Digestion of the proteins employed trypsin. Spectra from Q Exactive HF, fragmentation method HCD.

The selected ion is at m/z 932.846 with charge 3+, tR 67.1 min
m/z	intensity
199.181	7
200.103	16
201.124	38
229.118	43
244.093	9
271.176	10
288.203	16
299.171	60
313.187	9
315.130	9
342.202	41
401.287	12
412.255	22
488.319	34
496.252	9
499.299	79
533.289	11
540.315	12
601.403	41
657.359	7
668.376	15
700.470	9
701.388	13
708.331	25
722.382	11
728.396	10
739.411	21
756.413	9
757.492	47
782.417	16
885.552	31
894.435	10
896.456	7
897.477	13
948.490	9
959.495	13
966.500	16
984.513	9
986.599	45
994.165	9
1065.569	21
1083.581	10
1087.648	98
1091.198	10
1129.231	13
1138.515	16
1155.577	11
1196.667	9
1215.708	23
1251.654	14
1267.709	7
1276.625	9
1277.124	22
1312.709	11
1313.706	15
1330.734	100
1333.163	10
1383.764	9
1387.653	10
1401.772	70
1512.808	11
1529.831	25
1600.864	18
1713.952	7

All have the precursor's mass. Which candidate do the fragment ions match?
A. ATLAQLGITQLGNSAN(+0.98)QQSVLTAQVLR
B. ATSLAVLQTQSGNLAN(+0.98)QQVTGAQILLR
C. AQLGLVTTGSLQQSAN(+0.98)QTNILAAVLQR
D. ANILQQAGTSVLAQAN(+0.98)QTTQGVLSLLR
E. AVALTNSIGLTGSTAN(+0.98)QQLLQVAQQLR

D, that is, ANILQQAGTSVLAQAN(+0.98)QTTQGVLSLLR. The b and y ions that match come to 3 for A, 3 for B, 2 for C, 26 for D and 3 for E.

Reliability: 0.99
What each peak is: internal QA = 200.10 | internal LS = 201.12 | internal N(+0.98)Q = 244.09 | a(3) = 271.18 | y(2) = 288.20 | b(3) = 299.17 | internal LAQ = 313.19 | internal QAN(+0.98) = 315.13 | y(3) = 401.29 | b(4) = 412.26 | y(4) = 488.32 | b(5) = 540.32 | y(5) = 601.40 | y(12)-NH3++ = 657.36 | b(6) = 668.38 | y(6) = 700.47 | y(13)++ = 701.39 | b(7)-NH3 = 722.38 | b(7) = 739.41 | y(14)-H2O++ = 756.41 | y(7) = 757.49 | y(8) = 885.55 | b(9) = 897.48 | b(10)-H2O = 966.50 | b(10) = 984.51 | y(9) = 986.60 | b(11)-H2O = 1065.57 | b(11) = 1083.58 | y(10) = 1087.65 | b(12) = 1196.67 | y(11) = 1215.71 | b(13) = 1267.71 | y(12)-NH3 = 1313.71 | y(12) = 1330.73 | y(13)-H2O = 1383.76 | y(13) = 1401.77 | y(14)-NH3 = 1512.81 | y(14) = 1529.83 | y(15) = 1600.86 | y(16) = 1713.95